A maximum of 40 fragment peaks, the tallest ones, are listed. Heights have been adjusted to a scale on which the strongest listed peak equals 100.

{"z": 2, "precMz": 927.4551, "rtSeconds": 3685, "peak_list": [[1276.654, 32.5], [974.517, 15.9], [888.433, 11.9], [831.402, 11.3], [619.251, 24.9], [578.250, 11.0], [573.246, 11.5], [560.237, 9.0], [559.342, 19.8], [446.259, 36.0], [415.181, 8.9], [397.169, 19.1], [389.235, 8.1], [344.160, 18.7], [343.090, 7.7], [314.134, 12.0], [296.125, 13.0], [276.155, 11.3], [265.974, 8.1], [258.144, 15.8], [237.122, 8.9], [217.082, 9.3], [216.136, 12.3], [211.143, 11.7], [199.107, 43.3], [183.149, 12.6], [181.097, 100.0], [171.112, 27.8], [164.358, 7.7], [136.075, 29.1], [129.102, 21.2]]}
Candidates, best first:
- TDPTYPAGFMDVIGIEK (near certain, 99%)
Modifications: none | Calculated mass: 1852.8917 Da | Mass error: +2.1 ppm | Matched intensity: 48% | Bond coverage: 8 of 16 | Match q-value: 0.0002 | Neutral mass: 1852.896 Da | Order not fixed by the main ion series: T1-D2, P6-V12, E16-K17
Identified fragments: 129.102 (y1-H2O) | 136.075 (Imm-Y) | 217.082 (b2) | 258.144 (y2-H2O) | 276.155 (y2) | 296.125 (b3-H2O) | 314.134 (b3) | 389.235 (y3) | 397.169 (b4-H2O) | 415.181 (b4) | 446.259 (y4) | 559.342 (y5) | 560.237 (b5-H2O) | 578.250 (b5) | 619.251 (int. PAGFMD) | 1276.654 (y12)

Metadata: Sample details: material: conidial surface peptides (trypsin shaving); medium: potato dextrose agar. The protein sample was treated with trypsin for digestion. These spectra were measured on Q Exactive HF.